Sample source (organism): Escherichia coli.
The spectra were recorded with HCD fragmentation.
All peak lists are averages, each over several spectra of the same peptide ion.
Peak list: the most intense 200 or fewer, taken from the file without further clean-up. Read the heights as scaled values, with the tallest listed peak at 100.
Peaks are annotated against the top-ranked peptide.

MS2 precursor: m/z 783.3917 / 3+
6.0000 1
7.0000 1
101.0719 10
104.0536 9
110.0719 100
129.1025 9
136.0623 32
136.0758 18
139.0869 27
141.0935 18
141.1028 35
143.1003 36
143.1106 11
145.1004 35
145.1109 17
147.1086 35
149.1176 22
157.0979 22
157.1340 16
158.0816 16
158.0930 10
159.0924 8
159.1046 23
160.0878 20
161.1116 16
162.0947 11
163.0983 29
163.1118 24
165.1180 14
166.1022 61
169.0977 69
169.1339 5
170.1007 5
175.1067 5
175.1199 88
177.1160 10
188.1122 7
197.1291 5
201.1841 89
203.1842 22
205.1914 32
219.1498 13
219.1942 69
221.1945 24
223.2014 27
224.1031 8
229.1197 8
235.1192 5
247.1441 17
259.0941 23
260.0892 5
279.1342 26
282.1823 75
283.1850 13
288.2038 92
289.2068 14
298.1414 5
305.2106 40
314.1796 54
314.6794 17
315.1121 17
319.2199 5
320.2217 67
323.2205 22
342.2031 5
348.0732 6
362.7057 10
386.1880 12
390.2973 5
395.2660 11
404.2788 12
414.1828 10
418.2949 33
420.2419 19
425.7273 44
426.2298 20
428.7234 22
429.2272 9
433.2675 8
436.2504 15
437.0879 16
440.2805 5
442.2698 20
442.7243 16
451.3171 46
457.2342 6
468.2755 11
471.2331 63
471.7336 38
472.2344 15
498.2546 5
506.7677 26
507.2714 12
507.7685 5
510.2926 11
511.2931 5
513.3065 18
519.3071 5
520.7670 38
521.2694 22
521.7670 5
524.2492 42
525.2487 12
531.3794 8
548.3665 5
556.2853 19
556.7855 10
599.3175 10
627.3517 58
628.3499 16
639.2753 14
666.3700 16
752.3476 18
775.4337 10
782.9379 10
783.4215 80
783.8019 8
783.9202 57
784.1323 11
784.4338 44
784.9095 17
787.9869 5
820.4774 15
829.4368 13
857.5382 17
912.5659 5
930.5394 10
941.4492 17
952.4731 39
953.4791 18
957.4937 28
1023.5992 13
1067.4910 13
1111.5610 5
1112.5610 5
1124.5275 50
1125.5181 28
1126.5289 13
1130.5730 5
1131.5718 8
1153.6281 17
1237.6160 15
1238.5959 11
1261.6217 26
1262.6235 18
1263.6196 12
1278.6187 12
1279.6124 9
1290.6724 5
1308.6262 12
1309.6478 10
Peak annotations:
* 110.0719 = imm. H
* 175.1199 = y1
* 471.2331 = b6++
* 627.3517 = b3
* 314.1796 = b3++
* 1124.5275 = y10
* 524.2492 = y4
* 305.2106 = cleaved tag
* 952.4731 = y8
* 520.7670 = b7++
* 471.7336 = b6++ M+1
* 1125.5181 = y10 M+1
* 521.2694 = b7++ M+1
* 442.2698 = b1
* 556.2853 = b8++
* 752.3476 = y6
* 953.4791 = y8 M+1
* 136.0758 = imm. Y
* 513.3065 = b2
* 314.6794 = b3++ M+1
* 315.1121 = internal-PC[Carbamidomethyl]G
* 941.4492 = b6
* 628.3499 = b3 M+1
* 442.7243 = b5++
* 1237.6160 = y11
* 472.2344 = b6++ M+2
* 639.2753 = y5
* 1067.4910 = y9
* 1126.5289 = y10 M+2
* 525.2487 = y4 M+1
* 1308.6262 = y12
* 158.0930 = y1-NH3
* 414.1828 = internal-PC[Carbamidomethyl]GV
* 362.7057 = b4++
* 556.7855 = b8++ M+1
* 1309.6478 = y12 M+1
* 342.2031 = internal-ILD
* 1112.5610 = b8 M+1
* 521.7670 = b7++ M+2
* 1111.5610 = b8
* 260.0892 = internal-GN[Deamidated]S
Call: [iTRAQ8plex]-HANPC[Carbamidomethyl]GVAIGN[Deamidated]SILDAYDR, almost certain, 99%
From protein: Bifunctional purine biosynthesis protein PurH (purH, P15639); Residues whose order the peaks leave open: S12-I13, A16-D18